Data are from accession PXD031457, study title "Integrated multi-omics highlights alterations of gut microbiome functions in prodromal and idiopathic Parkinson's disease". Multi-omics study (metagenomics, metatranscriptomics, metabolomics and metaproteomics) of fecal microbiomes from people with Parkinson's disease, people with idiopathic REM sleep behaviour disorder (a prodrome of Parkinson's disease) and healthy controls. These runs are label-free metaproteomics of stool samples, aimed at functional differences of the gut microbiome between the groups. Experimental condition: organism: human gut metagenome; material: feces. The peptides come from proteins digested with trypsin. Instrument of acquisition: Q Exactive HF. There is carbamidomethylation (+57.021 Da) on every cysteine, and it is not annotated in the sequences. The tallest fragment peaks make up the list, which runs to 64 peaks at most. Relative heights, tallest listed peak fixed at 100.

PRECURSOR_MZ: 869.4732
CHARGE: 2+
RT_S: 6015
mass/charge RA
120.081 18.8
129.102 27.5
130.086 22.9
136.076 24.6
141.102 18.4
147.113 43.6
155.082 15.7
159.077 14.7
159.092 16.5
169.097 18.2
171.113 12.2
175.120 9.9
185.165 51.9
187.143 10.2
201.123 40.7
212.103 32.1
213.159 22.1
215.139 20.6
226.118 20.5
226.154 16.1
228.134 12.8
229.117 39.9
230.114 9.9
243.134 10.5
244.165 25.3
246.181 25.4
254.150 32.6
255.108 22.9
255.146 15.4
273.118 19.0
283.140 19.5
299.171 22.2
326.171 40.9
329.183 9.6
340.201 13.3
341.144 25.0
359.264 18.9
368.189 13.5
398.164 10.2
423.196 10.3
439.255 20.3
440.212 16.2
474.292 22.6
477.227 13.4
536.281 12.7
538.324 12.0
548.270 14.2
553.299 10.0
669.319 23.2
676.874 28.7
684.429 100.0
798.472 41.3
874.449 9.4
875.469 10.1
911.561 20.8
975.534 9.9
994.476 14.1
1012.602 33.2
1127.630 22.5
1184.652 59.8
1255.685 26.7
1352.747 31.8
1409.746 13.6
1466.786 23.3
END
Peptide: GTIGGPAGDTLNPLDIVK
How sure: very high
Lower-ranked matches: n/a
Modified residues: none | Calculated mass: 1736.9309 Da | Backbone bonds with an ion: 15 of 17 | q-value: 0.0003 | Precursor neutral mass: 1736.932 Da | Stretches of unproven order: G1-T2, P13-L14
Peak annotations: 129.10 (y1-H2O), 130.09 (y1-NH3), 141.10 (internal-PA-CO), 147.11 (y1), 155.08 (internal-GP), 159.08 (b2), 169.10 (internal-PA), 171.11 (internal-IG), 185.17 (internal-IV-CO), 187.14 (internal-TI-CO), 201.12 (internal-LD-CO), 212.10 (internal-NP), 213.16 (internal-IV), 215.14 (internal-TI), 226.12 (internal-GPA), 228.13 (internal-LN), 229.12 (internal-LD), 244.17 (a3), 246.18 (y2), 254.15 (b3-H2O), 283.14 (internal-GGPA), 326.17 (internal-PLD), 329.18 (b4), 341.14 (internal-PAGD), 359.26 (y3), 368.19 (b5-H2O), 439.26 (internal-PLDI), 440.21 (internal-NPLD), 474.29 (y4), 536.28 (b7-H2O), 538.32 (internal-PLDIV), 676.87 (y13 2+), 684.43 (y6), 798.47 (y7), 911.56 (y8), 1012.60 (y9), 1127.63 (y10), 1184.65 (y11), 1255.69 (y12), 1352.75 (y13), 1466.79 (y15)